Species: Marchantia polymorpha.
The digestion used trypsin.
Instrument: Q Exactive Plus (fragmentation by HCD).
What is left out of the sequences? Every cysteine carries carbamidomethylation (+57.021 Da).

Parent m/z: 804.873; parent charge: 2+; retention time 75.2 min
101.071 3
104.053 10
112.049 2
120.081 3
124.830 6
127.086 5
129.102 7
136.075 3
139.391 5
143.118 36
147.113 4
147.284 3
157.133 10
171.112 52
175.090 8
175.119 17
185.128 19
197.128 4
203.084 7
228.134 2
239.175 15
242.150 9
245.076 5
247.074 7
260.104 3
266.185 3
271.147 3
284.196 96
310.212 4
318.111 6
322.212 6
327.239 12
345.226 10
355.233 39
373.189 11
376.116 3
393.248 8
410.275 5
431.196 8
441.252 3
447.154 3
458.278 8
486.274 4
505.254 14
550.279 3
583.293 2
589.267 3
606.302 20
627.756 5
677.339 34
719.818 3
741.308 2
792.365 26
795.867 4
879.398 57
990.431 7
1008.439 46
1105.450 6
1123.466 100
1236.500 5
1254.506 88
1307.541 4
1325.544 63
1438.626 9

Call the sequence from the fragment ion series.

Precursor: m/z 804.873; charge: 2+; neutral mass: 1607.731 Da.

Series: y; read from: C-terminus; start: water plus a proton (19.018):
y1 175.119: +156.101 = R
y3 345.226: +170.107 = perhaps A + V, or G + L/I (order unknown)
y4 505.254: +160.028 = C(+57.02)
y5 606.302: +101.048 = T
y6 677.339: +71.037 = A
y7 792.365: +115.026 = a mass that would fit D
y8 879.398: +87.033 = S
y9 1008.439: +129.041 = E
y10 1123.466: +115.027 = D
y11 1254.506: +131.040 = M
y12 1325.544: +71.038 = A
y13 1438.626: +113.082 = L/I
Delta (MH+ - last y): 170.11 = perhaps A + V, or G + L/I (order unknown)

In the b series, reading runs from the N-terminus and begins at a proton (1.007):
b2 171.112: +170.105 = perhaps A + V, or G + L/I (order unknown)
b3 284.196: +113.084 = L/I
b4 355.233: +71.037 = A
b5 486.274: +131.041 = M

That gives <gap 170.105>LAMDES<gap 115.026>ATC<gap 170.107>R; these steps do not settle the rest. L is written for L/I.

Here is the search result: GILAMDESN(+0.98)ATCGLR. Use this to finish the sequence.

- GI: calculated 170.106, observed 170.105
- N(+0.98): calculated 115.027, observed 115.026
- GL: calculated 170.106, observed 170.107
Calculated mass 1607.728 Da; observed 1607.731 Da.

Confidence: 0.99
Ion assignments: y1 at 175.119; y3 at 345.226; y4 at 505.254; y5 at 606.302; y6 at 677.339; y7 at 792.365; y8 at 879.398; y9 at 1008.439; y10 at 1123.466; y11 at 1254.506; y11++ at 627.756; y12 at 1325.544; y13 at 1438.626; y13++ at 719.818; b2 at 171.112; b3 at 284.196; b4 at 355.233; b5 at 486.274; y8-H2O++ at 431.196; y9-H2O at 990.431; y10-H2O at 1105.450; y11-H2O at 1236.500; y12-H2O at 1307.541; b3-H2O at 266.185; b6-H2O at 583.293; a2 at 143.118; a4 at 327.239; a5 at 458.278; precursor-H2O++ at 795.867; internal-LA-CO at 157.133; internal-AM-CO at 175.090; internal-LA at 185.128; internal-AM at 203.084; internal-DE at 245.076; internal-MD at 247.074; internal-AMD at 318.111; internal-MDE at 376.116; internal-AMDE at 447.154; imm. M at 104.053